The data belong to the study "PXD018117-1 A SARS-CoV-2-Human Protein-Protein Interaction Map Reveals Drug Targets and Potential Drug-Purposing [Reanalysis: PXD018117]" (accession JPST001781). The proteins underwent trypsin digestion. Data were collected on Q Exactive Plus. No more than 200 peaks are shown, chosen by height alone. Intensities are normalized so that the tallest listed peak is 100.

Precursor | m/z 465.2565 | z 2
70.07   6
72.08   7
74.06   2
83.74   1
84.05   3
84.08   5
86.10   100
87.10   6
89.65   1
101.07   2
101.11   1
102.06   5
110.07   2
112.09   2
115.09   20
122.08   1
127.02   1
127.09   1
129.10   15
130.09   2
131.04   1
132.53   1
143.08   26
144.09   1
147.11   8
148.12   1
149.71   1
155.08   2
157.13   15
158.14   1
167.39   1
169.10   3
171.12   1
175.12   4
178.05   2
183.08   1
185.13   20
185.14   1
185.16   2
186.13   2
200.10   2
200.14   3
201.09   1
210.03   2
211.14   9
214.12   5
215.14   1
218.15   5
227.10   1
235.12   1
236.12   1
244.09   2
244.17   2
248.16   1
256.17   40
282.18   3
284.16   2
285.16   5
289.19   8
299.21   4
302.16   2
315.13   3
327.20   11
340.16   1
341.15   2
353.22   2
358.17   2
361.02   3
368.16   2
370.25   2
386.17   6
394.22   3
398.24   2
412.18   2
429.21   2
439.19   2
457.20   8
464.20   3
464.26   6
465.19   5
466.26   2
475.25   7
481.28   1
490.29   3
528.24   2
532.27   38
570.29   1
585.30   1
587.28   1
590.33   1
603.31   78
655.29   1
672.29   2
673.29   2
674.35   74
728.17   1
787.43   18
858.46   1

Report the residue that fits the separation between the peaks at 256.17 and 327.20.
Peak-to-peak difference 71.03; matches alanine (A), residue mass 71.04.

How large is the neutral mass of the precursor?
By the relation M = (m/z − 1.00728) × 2, M is 928.498 Da.

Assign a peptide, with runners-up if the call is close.
1. AALAAGGEAAK, 99%

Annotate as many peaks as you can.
{"84.05": "E-H2O immonium", "84.08": "K-NH3 immonium", "86.10": "L/I immonium", "87.10": "L/I immonium isotope", "101.11": "K immonium", "102.06": "E immonium", "115.09": "a2", "129.10": "y1-H2O", "130.09": "y1-NH3", "143.08": "b2", "144.09": "b2 isotope", "147.11": "y1", "148.12": "y1 isotope", "157.13": "AL-CO internal", "158.14": "AL-CO internal isotope", "183.08": "EA-H2O internal", "185.13": "AL internal", "186.13": "AL internal isotope", "200.10": "AAG internal", "200.14": "y2-H2O", "201.09": "EA internal", "218.15": "y2", "244.09": "GGE internal", "256.17": "b3", "289.19": "y3", "299.21": "a4", "302.16": "y7++", "315.13": "AGGE internal", "327.20": "b4", "370.25": "a5", "394.22": "y9++", "398.24": "b5", "475.25": "y5", "532.27": "y6", "585.30": "y7-H2O", "603.31": "y7", "674.35": "y8", "787.43": "y9", "858.46": "y10"}